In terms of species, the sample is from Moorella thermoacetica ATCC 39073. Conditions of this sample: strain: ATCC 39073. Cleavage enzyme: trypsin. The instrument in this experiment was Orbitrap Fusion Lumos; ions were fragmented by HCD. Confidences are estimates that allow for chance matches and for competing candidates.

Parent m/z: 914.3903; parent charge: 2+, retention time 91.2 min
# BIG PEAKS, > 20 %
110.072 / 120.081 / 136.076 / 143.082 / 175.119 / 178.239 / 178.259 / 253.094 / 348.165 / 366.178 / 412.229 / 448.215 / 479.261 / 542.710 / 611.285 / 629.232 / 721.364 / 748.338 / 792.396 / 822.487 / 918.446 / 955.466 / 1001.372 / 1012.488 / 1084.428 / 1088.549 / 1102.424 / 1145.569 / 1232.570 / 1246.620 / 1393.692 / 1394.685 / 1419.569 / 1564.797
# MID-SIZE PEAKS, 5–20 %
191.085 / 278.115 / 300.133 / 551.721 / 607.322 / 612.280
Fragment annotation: 278.115 -> y3+, 253.094 -> b2+, 629.232 -> b6+, 1001.372 -> b10+, 1102.424 -> b11+, 551.721 -> b11++, 1084.428 -> b11-H2O+, 542.710 -> b11-H2O++, 1419.569 -> b14-H2O+, 110.072 -> Imm-H, 120.081 -> Imm-F
Proposed sequence: DHAGM(ox)TPSGMTFSTLAGM
P(correct): 85%
Not ruled out: none found
Chemical formula: C75H118N20O27S3
Theoretical neutral mass: 1826.7637 Da
Precursor mass error: +1.3 ppm
Share of listed intensity explained: 28%
Neutral mass: 1826.766 Da
Stretches of unproven order: D1-H2, A3-T6, P7-M10, F12-L15, A16-M18